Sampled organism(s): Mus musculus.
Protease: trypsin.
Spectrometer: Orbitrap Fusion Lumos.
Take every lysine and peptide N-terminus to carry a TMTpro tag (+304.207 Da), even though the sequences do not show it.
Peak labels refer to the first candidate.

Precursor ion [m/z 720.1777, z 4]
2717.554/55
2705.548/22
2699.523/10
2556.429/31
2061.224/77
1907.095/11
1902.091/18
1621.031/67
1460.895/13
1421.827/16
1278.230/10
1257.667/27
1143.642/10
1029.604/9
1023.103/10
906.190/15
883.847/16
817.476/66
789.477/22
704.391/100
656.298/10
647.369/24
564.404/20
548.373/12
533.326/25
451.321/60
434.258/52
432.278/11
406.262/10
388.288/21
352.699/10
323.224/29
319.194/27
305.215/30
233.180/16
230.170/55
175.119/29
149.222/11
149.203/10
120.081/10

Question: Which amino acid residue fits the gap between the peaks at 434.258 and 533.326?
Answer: The spacing comes out at 99.068. That corresponds to valine (V), residue mass 99.068.

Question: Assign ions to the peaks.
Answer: y1 +K 451.321; y2 +I 564.404; y8 1621.031; y12 2061.224; b1 +E 434.258; b2 +V 533.326; b3 +N 647.369; b4 +G 704.391; b5 +I 817.476; b9 1257.667; a1 406.262; a5 789.477; internal PVEDKR 1029.604; tag ion 305.215

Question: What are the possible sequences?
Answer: EVNGIPVEDKRPEEIIK - 99%

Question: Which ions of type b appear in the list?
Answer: b1, b2, b3, b4, b5 and b9.